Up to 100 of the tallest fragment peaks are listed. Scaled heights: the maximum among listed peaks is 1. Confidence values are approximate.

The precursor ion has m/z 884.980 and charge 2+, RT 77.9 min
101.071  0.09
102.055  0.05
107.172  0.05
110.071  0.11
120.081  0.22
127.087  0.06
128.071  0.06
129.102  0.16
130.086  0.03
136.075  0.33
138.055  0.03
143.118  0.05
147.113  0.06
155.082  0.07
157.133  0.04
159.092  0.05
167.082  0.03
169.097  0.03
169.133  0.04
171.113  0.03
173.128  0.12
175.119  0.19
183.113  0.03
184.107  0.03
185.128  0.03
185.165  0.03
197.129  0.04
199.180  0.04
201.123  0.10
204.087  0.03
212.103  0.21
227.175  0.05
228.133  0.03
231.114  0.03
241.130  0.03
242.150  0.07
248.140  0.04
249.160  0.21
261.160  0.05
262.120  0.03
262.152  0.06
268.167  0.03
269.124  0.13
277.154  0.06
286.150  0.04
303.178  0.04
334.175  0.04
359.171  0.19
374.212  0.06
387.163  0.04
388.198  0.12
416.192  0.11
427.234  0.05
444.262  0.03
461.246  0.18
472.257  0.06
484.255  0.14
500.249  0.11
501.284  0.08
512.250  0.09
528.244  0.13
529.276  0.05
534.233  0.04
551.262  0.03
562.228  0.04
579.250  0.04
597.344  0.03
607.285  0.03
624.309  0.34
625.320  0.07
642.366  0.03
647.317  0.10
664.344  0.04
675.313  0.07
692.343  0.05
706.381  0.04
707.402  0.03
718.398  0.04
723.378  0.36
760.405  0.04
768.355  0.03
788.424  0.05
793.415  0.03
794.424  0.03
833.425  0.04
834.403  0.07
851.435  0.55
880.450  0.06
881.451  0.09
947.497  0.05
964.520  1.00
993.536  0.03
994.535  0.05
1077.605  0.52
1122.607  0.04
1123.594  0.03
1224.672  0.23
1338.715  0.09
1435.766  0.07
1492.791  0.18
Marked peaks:
- immonium Q, 101.07
- immonium F, 120.08
- int. GP-CO, 127.09
- immonium Y, 136.08
- int. GP, 155.08
- y(1), 175.12
- int. PN-CO, 184.11
- int. IL-CO, 199.18
- int. PN, 212.10
- int. IL, 227.18
- int. QV, 228.13
- int. LQ, 242.15
- a(2), 249.16
- int. FI, 261.16
- int. NF, 262.12
- int. GPN, 269.12
- b(2), 277.15
- y(2)-NH3, 286.15
- y(2), 303.18
- b(3), 334.18
- int. PNF, 359.17
- y(3), 374.21
- int. GPNF, 416.19
- y(4), 461.25
- int. PNFI, 472.26
- b(5)-NH3, 528.24
- y(5)-NH3, 607.29
- y(5), 624.31
- a(6), 664.34
- b(6)-NH3, 675.31
- b(6), 692.34
- y(6), 723.38
- y(7)-H2O, 833.43
- y(7)-NH3, 834.40
- y(7), 851.44
- y(8)-NH3, 947.50
- y(8), 964.52
- y(9), 1077.61
- y(10), 1224.67
- y(11), 1338.72
- y(12), 1435.77
- y(13), 1492.79
Ranking: {"LYGPNFILQVYSAQR": "probable, 90%"}
Mods: none; Bond coverage: 13 of 14; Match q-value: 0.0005; Measured neutral mass: 1767.945 Da

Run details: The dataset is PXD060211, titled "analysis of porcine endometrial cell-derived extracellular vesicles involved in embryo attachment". The sample under study is from Sus scrofa domesticus. Experimental condition: strain: primary endometrial cells; material: extracellular vesicles from cell culture medium; medium: DMEM without fetal bovine serum. Protease: trypsin. Analysis was carried out on Q Exactive.